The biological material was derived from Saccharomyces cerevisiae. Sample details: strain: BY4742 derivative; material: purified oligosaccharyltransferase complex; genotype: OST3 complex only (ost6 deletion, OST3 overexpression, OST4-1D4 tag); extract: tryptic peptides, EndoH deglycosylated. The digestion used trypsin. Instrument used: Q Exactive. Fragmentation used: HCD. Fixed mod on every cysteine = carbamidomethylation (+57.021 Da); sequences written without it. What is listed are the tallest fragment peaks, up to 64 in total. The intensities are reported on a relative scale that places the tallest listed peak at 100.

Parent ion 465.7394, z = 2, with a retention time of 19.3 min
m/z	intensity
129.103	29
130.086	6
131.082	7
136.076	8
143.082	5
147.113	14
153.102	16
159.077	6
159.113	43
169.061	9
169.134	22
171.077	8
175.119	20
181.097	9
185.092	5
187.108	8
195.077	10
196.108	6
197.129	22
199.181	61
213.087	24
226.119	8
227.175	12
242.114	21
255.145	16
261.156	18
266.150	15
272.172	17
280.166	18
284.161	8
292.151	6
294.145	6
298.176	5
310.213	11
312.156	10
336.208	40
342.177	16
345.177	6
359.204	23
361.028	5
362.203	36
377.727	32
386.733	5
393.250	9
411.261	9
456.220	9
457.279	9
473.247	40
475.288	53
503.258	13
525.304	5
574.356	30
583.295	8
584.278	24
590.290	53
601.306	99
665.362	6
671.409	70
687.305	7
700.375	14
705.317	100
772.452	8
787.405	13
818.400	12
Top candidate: [Acetyl]-TSVQNSPR
Conf.: 90%
Elemental formula: C37H63N13O15 | Calculated mass: 929.4567 Da | Precursor error: +8.1 ppm | Intensity explained: 27% | Backbone bonds with an ion: 7 of 7 | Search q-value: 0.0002 | From protein: Guanine nucleotide-binding protein subunit gamma (STE18, P18852) | Protein positions: 2-9 | Protein's organism: Saccharomyces cerevisiae | Measured neutral mass: 929.464 Da | Residues whose order the peaks leave open: none
Fragment annotation:
y1	175.119
b2-H2O	213.087
y2-NH3	255.145
y2	272.172
y5-H2O++	292.151
b3-H2O	312.156
y3-NH3	342.177
y3	359.204
y4-NH3	456.220
y4	473.247
y5-H2O	583.295
y5-NH3	584.278
y5	601.306
y6	700.375
y7	787.405